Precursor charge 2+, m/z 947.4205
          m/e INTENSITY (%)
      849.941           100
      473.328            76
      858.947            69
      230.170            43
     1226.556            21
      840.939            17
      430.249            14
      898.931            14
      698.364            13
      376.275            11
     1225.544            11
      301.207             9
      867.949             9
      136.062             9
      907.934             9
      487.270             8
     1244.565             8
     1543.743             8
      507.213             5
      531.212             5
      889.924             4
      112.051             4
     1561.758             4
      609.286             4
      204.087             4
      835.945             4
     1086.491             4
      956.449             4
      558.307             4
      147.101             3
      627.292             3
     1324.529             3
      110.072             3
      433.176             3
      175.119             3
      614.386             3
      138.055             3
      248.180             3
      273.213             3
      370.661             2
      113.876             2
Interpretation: [+229.1629]-AEGAGT[+79.9663]EEEGT[+79.9663]PK[+229.1629] (confidence 99%)
PTMs: a TMT 6/10/11-plex tag on the N-terminus, phosphorylation on T6, phosphorylation on T11 and a TMT 6/10/11-plex tag on K13; Elemental formula: C67[13C]8H124N16[15N]2O34P2; Precursor mass error: +2.8 ppm; Explained intensity: 35%; Bonds covered: 6 of 12; Observed mass: 1892.826 Da; Residues whose order the peaks leave open: G5-T11
Peaks accounted for: 376.275 y1, 473.328 y2, 301.207 b1, 430.249 b2, 487.270 b3, 558.307 b4, 698.364 b6-H3PO4, 956.449 b8-H3PO4, 273.213 a1, 230.170 intact tag

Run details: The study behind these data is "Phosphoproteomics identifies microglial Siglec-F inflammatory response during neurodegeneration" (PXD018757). Sample: Mus musculus. Urea lysis, trypsin digestion, TMT 6/10-plex labelling, pTyr IP plus IMAC, pSer/pThr motif IP, high-pH fractionation, Fe-NTA; nanoLC-MS/MS on Q Exactive Plus/HF-X Orbitrap, HCD. Recorded for this sample: method: TMT labelled, phosphopeptide enrichment, LC-MS/MS. enzyme=trypsin. MS2 fragmentation method: HCD.